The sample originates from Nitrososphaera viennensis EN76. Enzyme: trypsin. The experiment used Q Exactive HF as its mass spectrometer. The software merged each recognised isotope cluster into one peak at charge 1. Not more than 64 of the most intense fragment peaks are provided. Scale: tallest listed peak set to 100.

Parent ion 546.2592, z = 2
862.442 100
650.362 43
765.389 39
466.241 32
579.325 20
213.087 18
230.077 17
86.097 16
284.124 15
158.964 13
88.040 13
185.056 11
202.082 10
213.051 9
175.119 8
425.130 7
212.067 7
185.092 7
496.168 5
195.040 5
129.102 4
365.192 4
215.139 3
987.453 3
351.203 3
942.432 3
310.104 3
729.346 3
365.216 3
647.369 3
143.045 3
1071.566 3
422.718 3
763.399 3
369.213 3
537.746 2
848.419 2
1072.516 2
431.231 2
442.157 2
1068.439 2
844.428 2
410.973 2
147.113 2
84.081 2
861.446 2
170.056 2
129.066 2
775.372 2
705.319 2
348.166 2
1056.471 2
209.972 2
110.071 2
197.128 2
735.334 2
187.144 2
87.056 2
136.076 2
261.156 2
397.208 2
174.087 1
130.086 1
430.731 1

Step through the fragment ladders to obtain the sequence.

With a charge of 2+, the precursor at m/z 546.2592 amounts to 1090.504 Da as a neutral molecule.

y fragments, read from the C-terminus, starting with one water and one proton (19.018):
y1 175.119: +156.101 = R
y2 365.192: +190.073 = W(+3.99)
y3 466.241: +101.049 = T
y4 579.325: +113.084 = L/I
y5 650.362: +71.037 = A
y6 765.389: +115.027 = D
y7 862.442: +97.053 = P
The last y ion falls 229.07 short of MH+, which corresponds to perhaps D + N (order unknown)

b series read N-terminus first; origin at a proton (1.007):
b2 230.077: +229.070 = perhaps D + N (order unknown)
b4 442.157: +212.080 = perhaps D + P (order unknown)

Together the steps give [229.070 Da]PDALTW(+3.99)R, with each open stretch written as its mass. L is written for L/I.

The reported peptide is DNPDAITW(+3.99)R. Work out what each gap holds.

DN weighs 229.070, for the gap of 229.070.
Total: 1090.504 Da calculated, 1090.504 Da from the precursor.

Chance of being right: 0.90
Marked peaks:
imm(L/I)	86.097
imm(N)	87.056
a1	88.040
y1	175.119
int(PD-28)	185.092
int(IT-28)	187.144
int(IT-18)	197.128
a2	202.082
b2-18	212.067
b2-17	213.051
int(PD)	213.087
int(IT)	215.139
b2	230.077
int(PDA)	284.124
b3-17	310.104
y2-17	348.166
y2	365.192
int(PDAI)	397.208
y7-18(2+)	422.718
b4-17	425.130
b4	442.157
y3	466.241
b5-17	496.168
prec-17(2+)	537.746
y4	579.325
y5	650.362
y6	765.389
y7-18	844.428
y7	862.442